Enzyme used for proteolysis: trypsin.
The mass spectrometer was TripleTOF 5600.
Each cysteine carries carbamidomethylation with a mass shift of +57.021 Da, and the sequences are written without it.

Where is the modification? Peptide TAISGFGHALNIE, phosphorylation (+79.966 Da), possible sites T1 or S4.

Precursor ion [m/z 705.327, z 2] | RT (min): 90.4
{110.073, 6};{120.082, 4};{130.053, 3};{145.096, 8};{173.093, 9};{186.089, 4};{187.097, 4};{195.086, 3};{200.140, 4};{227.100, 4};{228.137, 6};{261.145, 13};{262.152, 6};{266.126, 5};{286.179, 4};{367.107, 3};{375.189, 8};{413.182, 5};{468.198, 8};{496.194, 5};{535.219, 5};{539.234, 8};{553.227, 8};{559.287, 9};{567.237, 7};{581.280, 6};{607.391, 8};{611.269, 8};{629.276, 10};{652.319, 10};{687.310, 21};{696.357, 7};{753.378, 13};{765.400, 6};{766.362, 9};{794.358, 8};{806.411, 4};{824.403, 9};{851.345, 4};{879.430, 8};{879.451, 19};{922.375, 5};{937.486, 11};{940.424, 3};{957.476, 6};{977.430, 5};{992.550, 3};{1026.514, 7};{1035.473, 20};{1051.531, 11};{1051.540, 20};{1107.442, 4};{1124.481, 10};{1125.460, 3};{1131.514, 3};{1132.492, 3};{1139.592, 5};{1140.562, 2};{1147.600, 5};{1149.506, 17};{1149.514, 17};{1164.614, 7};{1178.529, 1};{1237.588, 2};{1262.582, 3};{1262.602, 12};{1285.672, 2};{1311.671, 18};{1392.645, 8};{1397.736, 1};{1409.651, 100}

Judged by b2 at 173.093, b3 at 286.179 and y10 at 1124.481, the fit is to S4 and not to T1. The modified site is S4, giving TAIS(+79.97)GFGHALNIE.

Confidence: firm, 99%
What each peak is: [(110.073, "immonium H"), (120.082, "immonium F"), (145.096, "a2"), (173.093, "b2"), (261.145, "y2"), (266.126, "internal-GHA"), (286.179, "b3"), (375.189, "y3"), (559.287, "b6-H3PO4"), (696.357, "y6"), (753.378, "y7"), (824.403, "b9-H3PO4"), (851.345, "b8"), (922.375, "b9"), (937.486, "b10-H3PO4"), (957.476, "y9"), (1026.514, "y10-H3PO4"), (1035.473, "b10"), (1051.531, "b11-H3PO4"), (1107.442, "y10-NH3"), (1124.481, "y10"), (1131.514, "b11-H2O"), (1132.492, "b11-NH3"), (1139.592, "y11-H3PO4"), (1149.506, "b11"), (1164.614, "b12-H3PO4"), (1262.602, "b12"), (1409.651, "precursor")]